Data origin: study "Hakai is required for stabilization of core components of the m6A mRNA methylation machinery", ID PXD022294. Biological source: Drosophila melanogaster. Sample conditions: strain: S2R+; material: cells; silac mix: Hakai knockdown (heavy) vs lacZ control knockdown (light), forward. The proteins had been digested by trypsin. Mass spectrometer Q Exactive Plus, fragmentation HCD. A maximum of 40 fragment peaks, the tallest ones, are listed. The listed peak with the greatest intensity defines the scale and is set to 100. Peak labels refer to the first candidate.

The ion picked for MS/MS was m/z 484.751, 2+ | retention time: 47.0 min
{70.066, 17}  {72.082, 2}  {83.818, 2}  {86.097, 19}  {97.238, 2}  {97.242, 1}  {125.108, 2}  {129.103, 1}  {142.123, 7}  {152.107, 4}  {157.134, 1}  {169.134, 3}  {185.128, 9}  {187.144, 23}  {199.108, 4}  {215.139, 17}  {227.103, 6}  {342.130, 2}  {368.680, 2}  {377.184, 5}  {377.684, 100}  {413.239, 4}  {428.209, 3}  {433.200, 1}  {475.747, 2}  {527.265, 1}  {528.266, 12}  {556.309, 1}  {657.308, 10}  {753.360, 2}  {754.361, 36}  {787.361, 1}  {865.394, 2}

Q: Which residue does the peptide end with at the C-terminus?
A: Arginine, written R.

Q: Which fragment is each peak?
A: 185.128 y1+ +R[Label:13C(6)15N(4)], 413.239 y3+ +ID, 528.266 y4+ +D, 657.308 y5+ +E, 754.361 y6+ +P, 377.684 y6++, 428.209 y7++ +T, 215.139 b2+ +LT, 368.680 y6-H2O++, 187.144 a2+, 475.747 p-H2O++, 199.108 int(TP), 227.103 int(PE), 342.130 int(PED), 70.066 imm P, 86.097 imm L/I

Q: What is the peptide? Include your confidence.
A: LTPEDIDR[Label:13C(6)15N(4)]
Conf.: 0.99

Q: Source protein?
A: Endoplasmic reticulum chaperone BiP (Hsc70-3, P29844), residues 533 to 540; it is shared, with other genes numbering 1.